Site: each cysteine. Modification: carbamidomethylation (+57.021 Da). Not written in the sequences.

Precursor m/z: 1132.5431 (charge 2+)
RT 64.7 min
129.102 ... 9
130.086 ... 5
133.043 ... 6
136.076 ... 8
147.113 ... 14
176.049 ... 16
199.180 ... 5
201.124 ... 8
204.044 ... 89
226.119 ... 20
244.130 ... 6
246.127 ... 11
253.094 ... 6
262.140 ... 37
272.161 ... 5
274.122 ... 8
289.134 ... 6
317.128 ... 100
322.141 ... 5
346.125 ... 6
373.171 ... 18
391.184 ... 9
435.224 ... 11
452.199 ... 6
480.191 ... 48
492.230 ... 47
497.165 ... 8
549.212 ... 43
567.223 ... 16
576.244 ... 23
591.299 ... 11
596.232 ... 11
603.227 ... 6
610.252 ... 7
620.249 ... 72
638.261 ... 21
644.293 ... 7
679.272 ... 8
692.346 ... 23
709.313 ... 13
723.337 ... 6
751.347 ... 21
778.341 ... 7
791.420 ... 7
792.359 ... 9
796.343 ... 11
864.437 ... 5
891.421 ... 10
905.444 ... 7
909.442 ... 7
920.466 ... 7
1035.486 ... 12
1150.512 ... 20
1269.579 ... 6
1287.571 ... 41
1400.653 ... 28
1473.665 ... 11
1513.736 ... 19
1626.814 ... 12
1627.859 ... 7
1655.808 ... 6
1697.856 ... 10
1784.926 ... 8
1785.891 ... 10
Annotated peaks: 147.113 -> y1, 262.140 -> y2, 391.184 -> y3, 492.230 -> y4, 591.299 -> y5, 692.346 -> y6, 791.420 -> y7, 920.466 -> y8, 1035.486 -> y9, 1150.512 -> y10, 1287.571 -> y11, 644.293 -> y11^2, 1400.653 -> y12, 1513.736 -> y13, 1626.814 -> y14, 1697.856 -> y15, 204.044 -> b1, 317.128 -> b2, 480.191 -> b3, 567.223 -> b4, 638.261 -> b5, 751.347 -> b6, 1473.665 -> b12, 129.102 -> y1-H2O, 130.086 -> y1-NH3, 244.130 -> y2-H2O, 373.171 -> y3-H2O, 549.212 -> b4-H2O, 620.249 -> b5-H2O, 176.049 -> a1, 289.134 -> a2, 452.199 -> a3, 201.124 -> VT internal, 253.094 -> HD internal, 272.161 -> SAL internal, 322.141 -> YSA internal, 346.125 -> TED internal, 435.224 -> IYSA internal, 497.165 -> HDDE internal, 133.043 -> imm(C(cam)), 136.076 -> imm(Y)
Matches: {"[Carbamyl]-CIYSALILHDDEVTVTEDK": "confident"}
Chemical formula: C97H154N24O36S | Precursor error: +1.7 ppm | Share of listed intensity explained: 80% | Bonds covered: 18 of 18 | Source protein: Large ribosomal subunit protein P1 (RPLP1, P05386) | Taxon: Homo sapiens | Precursor neutral mass: 2263.072 Da

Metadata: The biological source of the sample is Homo sapiens. Sample conditions: clinical group: histologically normal; time: adult; material: monocytes; extract: basic reversed-phase peptide fractionation; method: basic reversed-phase fractionation, LTQ Orbitrap Elite; fraction: 10. Acquired with HCD fragmentation.